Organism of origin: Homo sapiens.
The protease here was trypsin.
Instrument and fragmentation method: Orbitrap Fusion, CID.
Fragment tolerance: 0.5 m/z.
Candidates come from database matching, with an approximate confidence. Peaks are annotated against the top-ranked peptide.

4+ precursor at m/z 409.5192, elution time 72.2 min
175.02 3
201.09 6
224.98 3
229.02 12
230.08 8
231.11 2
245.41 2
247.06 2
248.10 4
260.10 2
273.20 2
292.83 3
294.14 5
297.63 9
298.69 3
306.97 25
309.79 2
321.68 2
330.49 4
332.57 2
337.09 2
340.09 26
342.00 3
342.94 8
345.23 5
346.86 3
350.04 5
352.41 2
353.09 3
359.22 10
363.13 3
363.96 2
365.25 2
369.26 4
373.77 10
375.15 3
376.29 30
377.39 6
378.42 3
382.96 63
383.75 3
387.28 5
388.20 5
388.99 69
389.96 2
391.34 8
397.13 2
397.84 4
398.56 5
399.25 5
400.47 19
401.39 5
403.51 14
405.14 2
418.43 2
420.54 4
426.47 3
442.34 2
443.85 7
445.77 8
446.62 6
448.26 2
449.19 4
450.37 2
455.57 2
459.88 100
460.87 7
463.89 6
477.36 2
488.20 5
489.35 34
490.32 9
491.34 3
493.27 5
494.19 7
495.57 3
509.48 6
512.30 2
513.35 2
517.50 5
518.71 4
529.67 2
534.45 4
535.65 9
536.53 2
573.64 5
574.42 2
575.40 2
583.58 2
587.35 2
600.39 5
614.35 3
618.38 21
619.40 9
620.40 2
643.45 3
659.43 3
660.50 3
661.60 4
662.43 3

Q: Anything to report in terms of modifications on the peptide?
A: Yes, list a TMT 6/10/11-plex tag on the N-terminus, a TMT 6/10/11-plex tag on K1 and a TMT 6/10/11-plex tag on K8.

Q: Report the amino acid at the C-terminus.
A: K (lysine).

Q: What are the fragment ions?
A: 459.88 b4(2+), 382.96 b6(3+), 489.35 y2, 376.29 y1, 340.09 b5(3+), 306.97 b4(3+), 618.38 y3, 359.22 y4(2+) or y1-NH3, 490.32 y2 iso1, 619.40 y3 iso1, 377.39 y1 iso1, 587.35 b1

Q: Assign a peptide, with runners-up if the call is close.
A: (tmt)-K(tmt)PPHVELK(tmt)
Estimated confidence: 98%

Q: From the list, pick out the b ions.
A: b1, b4, b5 and b6.

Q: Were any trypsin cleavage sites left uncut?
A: None were missed.

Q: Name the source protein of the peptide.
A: Testis-expressed protein 2 (TEX2, Q8IWB9), residues 1052 to 1059.